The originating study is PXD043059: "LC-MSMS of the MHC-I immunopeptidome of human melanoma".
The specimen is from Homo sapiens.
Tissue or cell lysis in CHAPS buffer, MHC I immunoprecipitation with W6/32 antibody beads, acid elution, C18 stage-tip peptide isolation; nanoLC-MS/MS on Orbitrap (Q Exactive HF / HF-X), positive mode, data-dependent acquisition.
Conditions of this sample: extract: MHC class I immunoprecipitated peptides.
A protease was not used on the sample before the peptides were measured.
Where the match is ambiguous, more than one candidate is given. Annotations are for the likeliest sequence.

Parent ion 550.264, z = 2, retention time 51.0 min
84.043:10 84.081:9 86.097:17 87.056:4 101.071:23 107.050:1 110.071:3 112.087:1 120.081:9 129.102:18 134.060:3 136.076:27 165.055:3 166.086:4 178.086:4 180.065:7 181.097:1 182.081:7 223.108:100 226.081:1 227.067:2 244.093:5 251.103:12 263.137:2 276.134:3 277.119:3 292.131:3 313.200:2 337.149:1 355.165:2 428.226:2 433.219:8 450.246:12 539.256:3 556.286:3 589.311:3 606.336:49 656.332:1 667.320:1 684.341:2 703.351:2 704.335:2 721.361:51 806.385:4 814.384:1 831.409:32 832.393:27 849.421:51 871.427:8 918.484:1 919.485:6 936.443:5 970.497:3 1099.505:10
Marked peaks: 101.071 (imm(Q)) | 112.087 (imm(R-NH3)) | 120.081 (imm(F)) | 136.076 (imm(Y)) | 166.086 (y1) | 223.108 (a2) | 244.093 (QD internal) | 251.103 (b2) | 276.134 (y2-H2O) | 277.119 (y2-NH3) | 292.131 (YQ internal) | 313.200 (GVR internal) | 428.226 (DGVR internal) | 433.219 (y3-NH3) | 450.246 (y3) | 589.311 (y5-NH3) | 606.336 (y5) | 703.351 (y6-H2O) | 704.335 (y6-NH3) | 721.361 (y6) | 806.385 (b7) | 831.409 (y7-H2O) | 832.393 (y7-NH3) | 849.421 (y7)
Putative peptide: SYQDGVRQF
Match confidence: near certain
Competing matches: none found
Chemical formula: C48H70N14O16; Calculated monoisotopic mass: 1098.5094 Da; Bonds covered: 6 of 8; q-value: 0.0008; Precursor neutral mass: 1098.513 Da; Order not fixed by the main ion series: S1-Y2, G5-V6